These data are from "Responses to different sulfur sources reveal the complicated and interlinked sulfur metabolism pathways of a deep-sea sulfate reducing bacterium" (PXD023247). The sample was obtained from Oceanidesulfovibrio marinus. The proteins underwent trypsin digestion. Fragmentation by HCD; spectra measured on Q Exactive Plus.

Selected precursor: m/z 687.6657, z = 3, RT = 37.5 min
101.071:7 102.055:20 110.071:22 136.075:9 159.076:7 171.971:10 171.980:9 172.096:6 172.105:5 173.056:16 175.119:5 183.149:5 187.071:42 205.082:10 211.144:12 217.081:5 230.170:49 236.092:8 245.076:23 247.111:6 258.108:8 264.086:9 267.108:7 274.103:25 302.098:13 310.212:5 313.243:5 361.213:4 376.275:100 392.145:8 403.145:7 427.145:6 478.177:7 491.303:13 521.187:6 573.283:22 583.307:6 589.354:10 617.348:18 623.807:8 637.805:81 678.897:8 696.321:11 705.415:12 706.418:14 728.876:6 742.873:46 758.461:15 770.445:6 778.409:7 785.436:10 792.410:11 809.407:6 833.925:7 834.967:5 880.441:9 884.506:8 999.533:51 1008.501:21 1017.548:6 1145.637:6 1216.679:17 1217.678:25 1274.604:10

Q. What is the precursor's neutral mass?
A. Using (m/z − 1.00728) × 3, the mass is 2059.975 Da.

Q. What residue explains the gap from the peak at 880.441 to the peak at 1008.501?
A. Observed 128.060, residue mass 128.059, matched to glutamine (Q).

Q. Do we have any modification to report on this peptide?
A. Yes, namely a TMT 6/10/11-plex tag on the N-terminus.

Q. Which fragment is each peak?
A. 205.082 y2 +EG | 478.177 y5 +TGD | 696.321 b4 | 809.407 b5 +L | 880.441 b6 +A | 1008.501 b7 +Q | 573.283 b8^2 +H | 1274.604 b9 +E | 637.805 b9^2 | 742.873 b11^2 +PL | 792.410 b12^2 +V | 187.071 y2-18 | 302.098 y3-18 | 833.925 b13-18^2 | 274.103 TGD internal | 310.212 PLV internal | 403.145 TGDE internal | 583.307 PLVTGD internal | 101.071 Q immonium | 102.055 E immonium | 110.071 H immonium | 136.075 Y immonium | 230.170 cleaved tag

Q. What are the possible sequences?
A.
1. (tmt)-GMYDLAQHEPLVTGDEG (99%)

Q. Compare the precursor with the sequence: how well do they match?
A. The expected m/z is 687.6647, making the error +1.4 ppm.

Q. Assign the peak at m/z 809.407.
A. The m/z 809.407 peak is b5, meaning the first 5 residues (GMYDL), charge 1+.